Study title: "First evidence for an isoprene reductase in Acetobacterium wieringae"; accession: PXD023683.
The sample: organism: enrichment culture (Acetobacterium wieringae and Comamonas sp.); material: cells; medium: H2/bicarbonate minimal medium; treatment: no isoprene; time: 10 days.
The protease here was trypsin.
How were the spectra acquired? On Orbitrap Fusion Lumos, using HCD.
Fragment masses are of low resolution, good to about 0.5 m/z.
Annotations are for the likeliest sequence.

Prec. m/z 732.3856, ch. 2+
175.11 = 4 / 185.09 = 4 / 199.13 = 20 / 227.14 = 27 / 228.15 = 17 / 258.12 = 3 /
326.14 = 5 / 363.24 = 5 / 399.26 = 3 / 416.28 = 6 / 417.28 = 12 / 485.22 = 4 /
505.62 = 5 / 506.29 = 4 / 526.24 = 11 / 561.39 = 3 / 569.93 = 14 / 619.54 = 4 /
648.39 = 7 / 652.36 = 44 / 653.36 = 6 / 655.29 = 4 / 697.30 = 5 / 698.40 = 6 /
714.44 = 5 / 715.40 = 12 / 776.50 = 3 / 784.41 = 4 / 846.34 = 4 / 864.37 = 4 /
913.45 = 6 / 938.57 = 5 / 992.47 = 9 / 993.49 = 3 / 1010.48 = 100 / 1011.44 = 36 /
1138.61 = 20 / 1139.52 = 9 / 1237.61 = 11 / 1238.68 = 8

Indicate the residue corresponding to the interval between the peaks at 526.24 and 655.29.
The gap comes to 129.05. The residue that fits is glutamate (E), residue mass 129.04.

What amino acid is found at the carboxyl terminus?
Lysine, K.

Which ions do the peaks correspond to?
363.24 y(3), 526.24 y(4), 655.29 y(5), 784.41 y(6), 913.45 y(7), 1010.48 y(8), 1138.61 y(9), 569.93 y(9)²⁺, 1237.61 y(10), 619.54 y(10)²⁺, 227.14 b(2), 938.57 b(8), 258.12 y(2)-H2O, 992.47 y(8)-H2O, 199.13 a(2), 1011.44 y(8) iso1, 1139.52 y(9) iso1, 1238.68 y(10) iso1

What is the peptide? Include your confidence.
LLVKPEEEYSEK (confidence 99%)

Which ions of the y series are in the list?
y3, y4, y5, y6, y7, y8, y9 and y10.

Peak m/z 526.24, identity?
Assignment for m/z 526.24: y(4), i.e. the last 4 residues (YSEK), charge 1+.

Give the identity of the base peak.
That's y(8) at m/z 1010.48, in other words the last 8 residues (PEEEYSEK), charge 1+.